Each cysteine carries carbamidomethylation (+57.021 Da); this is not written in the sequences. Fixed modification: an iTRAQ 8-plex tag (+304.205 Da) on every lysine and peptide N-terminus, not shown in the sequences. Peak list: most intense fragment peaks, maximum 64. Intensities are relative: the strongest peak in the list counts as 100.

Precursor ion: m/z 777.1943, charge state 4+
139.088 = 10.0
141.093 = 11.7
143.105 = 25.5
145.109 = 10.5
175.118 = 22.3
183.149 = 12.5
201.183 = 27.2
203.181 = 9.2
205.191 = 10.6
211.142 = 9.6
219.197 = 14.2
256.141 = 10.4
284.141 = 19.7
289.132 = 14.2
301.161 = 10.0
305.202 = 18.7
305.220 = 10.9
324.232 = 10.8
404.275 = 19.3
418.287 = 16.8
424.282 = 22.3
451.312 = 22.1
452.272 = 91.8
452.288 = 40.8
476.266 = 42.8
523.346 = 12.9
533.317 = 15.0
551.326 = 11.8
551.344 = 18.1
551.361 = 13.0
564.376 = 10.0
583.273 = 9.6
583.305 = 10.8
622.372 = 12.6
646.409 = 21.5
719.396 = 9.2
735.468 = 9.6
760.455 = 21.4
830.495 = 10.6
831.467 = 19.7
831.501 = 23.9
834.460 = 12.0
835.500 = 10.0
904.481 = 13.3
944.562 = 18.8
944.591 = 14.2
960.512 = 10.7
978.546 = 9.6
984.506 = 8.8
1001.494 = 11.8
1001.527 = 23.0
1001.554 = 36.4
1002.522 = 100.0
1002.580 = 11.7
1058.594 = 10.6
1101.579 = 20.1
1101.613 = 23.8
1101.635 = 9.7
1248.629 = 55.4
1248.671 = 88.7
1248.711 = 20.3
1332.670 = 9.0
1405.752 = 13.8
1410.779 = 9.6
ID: VELNALMTDETISNVPILILGNK (confidence 0.90)
Mods: only the fixed ones
Elemental formula: C124[13C]14H237N33[15N]2O42S
Precursor error: -4.4 ppm
Intensity explained: 15%
Bond coverage: 9 of 22
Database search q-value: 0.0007
From protein: small monomeric GTPase (SAR1A, A0ABI7YVS7)
Protein's organism: Felis catus
Order taken from the database: M7-I19, G21-N22
What each peak is:
| m/z | ion |
|---|---|
| 404.275 | b1 |
| 451.312 | y1 |
| 533.317 | b2 |
| 622.372 | y3 |
| 646.409 | b3 |
| 735.468 | y4 |
| 760.455 | b4 |
| 831.501 | b5 |
| 944.562 | b6 |
| 944.591 | y6-17 |
| 1058.594 | b7-17 |

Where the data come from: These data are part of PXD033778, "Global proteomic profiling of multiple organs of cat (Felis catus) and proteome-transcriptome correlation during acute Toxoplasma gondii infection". The sample was prepared from Felis catus. Sample details: time: 7 days post-infection. The peptides result from digestion with trypsin. The instrument used was TripleTOF 5600.